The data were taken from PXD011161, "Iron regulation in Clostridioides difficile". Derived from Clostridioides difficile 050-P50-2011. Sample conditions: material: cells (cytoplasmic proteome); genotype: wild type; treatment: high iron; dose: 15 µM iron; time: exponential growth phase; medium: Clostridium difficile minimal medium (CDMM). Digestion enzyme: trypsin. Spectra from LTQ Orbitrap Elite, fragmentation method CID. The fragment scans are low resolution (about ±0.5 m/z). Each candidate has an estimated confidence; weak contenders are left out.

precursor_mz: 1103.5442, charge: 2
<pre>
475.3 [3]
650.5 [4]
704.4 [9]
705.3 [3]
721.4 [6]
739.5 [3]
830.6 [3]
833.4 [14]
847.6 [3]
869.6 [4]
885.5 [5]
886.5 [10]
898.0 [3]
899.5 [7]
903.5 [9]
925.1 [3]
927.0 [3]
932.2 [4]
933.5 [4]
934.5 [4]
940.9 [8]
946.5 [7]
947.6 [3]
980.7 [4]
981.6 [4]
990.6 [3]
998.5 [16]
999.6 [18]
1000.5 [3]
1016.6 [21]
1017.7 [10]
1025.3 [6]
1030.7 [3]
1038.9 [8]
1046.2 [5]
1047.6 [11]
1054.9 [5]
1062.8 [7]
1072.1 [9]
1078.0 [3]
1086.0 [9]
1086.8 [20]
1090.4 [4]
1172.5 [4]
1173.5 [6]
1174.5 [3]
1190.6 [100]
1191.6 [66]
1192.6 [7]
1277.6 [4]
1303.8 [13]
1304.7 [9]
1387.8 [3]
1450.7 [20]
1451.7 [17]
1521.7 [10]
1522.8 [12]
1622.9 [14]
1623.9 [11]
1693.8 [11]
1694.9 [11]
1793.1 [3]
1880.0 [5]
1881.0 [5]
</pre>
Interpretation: QVVSVATAM(+15.99)IPFLENDDANR (99%)
Formula: C94H152N26O33S | Precursor mass error: +0.1 ppm | Intensity explained: 74% | Bond coverage: 11 of 19 | Taxon: Clostridioides difficile
Peak assignments: 1190.6 is y10 | 1191.6 is y10 13C | 1016.6 is b10 | 1450.7 is y12 | 999.6 is b10-NH3 | 1451.7 is y12 13C | 998.5 is b10-H2O | 1622.9 is y14 | 833.4 is y7 | 1303.8 is y11 | 1522.8 is y13 13C | 1694.9 is y15 13C | 1623.9 is y14 13C | 1693.8 is y15 | 1521.7 is y13 | 886.5 is b9-NH3 | 1017.7 is b10 13C | 903.5 is b9 | 1304.7 is y11 13C | 704.4 is y6 | 940.9 is y17(2+) | 946.5 is y8 | 1173.5 is y10-NH3 | 885.5 is b9-H2O | 1881.0 is y17 13C | 1880.0 is y17 | 1172.5 is y10-H2O | 739.5 is b8-NH3 | 475.3 is y4 | 705.3 is y6 13C | 847.6 is y15(2+) | 1000.5 is b10-NH3 13C | 1030.7 is y19-H2O(2+) | 1174.5 is y10-NH3 13C | 947.6 is y8 13C